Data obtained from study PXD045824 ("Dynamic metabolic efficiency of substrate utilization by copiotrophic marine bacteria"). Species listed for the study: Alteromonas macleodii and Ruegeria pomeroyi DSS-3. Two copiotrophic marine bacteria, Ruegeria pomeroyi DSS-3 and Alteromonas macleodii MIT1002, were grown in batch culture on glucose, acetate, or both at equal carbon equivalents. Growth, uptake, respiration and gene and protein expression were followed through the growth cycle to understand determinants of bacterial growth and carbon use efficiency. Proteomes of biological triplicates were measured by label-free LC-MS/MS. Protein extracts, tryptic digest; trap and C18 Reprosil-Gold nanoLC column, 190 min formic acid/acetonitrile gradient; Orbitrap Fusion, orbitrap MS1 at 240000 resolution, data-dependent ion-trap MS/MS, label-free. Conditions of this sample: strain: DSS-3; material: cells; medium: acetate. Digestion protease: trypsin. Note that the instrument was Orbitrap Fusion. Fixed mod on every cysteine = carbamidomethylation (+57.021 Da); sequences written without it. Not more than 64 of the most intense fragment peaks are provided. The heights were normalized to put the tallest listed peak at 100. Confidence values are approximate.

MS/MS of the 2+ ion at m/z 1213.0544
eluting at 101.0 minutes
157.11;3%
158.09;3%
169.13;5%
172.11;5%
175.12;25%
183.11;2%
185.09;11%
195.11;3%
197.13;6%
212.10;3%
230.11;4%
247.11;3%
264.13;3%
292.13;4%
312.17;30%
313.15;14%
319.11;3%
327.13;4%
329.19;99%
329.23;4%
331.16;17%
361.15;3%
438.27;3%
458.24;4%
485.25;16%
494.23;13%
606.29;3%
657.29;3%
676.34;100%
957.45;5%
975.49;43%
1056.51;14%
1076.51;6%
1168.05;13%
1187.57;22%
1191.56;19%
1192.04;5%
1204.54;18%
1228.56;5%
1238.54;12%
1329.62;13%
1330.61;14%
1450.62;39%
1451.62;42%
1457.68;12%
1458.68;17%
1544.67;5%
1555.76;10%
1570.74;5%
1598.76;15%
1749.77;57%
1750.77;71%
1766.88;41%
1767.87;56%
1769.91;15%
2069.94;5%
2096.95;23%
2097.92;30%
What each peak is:
  175.12 y1
  329.19 y3
  458.24 y4
  676.34 y6
  975.49 y9
  1187.57 y11
  319.11 b3
  1238.54 b11
  1450.62 b13
  1749.77 b16
  157.11 y1-H2O
  158.09 y1-NH3
  312.17 y3-NH3
  1555.76 y15-NH3
  1204.54 parent-NH3^2
  212.10 ATG-H2O internal
  230.11 ATG internal
  1451.62 b13 M+1
  1750.77 b16 M+1
Possible sequences:
1) GCTFCNIATGRPDALDAFEPGR	90%
PTMs: only the fixed ones | Precursor error: -0.3 ppm | Explained intensity: 57% | Protein's organism: Ruegeria pomeroyi